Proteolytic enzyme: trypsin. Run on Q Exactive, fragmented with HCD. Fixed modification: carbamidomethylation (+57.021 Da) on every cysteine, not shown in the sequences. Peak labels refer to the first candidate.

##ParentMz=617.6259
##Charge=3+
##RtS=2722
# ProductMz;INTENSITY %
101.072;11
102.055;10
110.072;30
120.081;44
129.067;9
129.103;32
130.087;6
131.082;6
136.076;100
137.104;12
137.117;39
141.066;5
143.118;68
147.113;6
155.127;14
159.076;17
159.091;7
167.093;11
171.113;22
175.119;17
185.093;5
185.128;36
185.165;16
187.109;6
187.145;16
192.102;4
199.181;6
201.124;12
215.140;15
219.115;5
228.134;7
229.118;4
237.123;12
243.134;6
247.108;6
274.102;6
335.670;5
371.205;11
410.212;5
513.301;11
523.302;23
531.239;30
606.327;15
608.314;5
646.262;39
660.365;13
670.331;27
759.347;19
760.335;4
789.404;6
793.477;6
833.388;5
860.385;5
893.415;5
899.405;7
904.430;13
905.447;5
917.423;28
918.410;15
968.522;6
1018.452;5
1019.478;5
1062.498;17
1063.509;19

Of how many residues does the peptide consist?
Length: 15 residues.

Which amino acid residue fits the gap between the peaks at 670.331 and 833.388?
Subtraction gives 163.057, which matches the residue mass of tyrosine (Y) (163.063).

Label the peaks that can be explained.
136.076	immonium Y
646.262	y4
185.128	y1
531.239	y3
917.423	y7
670.331	b6
523.302	b5
759.347	y5
371.205	y2
159.091	immonium W
899.405	y7-H2O
274.102	internal GTD
335.670	b6++
833.388	b7
860.385	y6
1018.452	y8
410.212	b4

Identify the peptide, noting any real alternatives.
#1 K(+8)GTDIM(ox)YTGTLDCWR(+10), 0.99

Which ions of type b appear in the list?
b4, b5, b6 and b7.

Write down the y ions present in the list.
y1, y2, y3, y4, y5, y6, y7 and y8.